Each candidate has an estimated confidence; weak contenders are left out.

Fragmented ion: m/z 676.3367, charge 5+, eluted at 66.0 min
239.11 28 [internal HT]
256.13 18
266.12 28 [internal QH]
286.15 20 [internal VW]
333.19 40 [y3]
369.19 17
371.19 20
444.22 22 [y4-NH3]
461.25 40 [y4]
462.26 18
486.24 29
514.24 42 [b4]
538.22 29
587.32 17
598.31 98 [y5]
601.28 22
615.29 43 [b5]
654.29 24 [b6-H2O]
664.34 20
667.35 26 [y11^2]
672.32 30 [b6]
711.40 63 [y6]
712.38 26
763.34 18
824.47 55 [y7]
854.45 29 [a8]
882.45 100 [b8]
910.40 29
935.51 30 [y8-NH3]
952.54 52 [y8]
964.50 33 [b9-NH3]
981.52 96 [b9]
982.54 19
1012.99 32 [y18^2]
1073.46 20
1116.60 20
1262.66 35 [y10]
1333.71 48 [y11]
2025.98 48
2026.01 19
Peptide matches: {"VNYHTGPIVWGEPGTNGQHAFYQLIHQGTR": "90%"}
PTMs: none; Elemental formula: C153H221N45O43; Calculated monoisotopic mass: 3376.6490 Da; Explained intensity: 72%; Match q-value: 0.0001; Residues whose order the peaks leave open: V1-H4, P7-I8, W10-E12, P13-H19, F21-Y22, G28-R30

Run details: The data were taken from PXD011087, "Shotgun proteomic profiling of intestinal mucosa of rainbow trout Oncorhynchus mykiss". Organism: Oncorhynchus mykiss. Experimental condition: material: posterior intestinal mucosa; treatment: Yersinia ruckeri biotype 1 (CSF007-82) bath exposure; time: 3 days post exposure; extract: FASP tryptic digest. Digestion protease: trypsin. Instrument: TripleTOF 5600.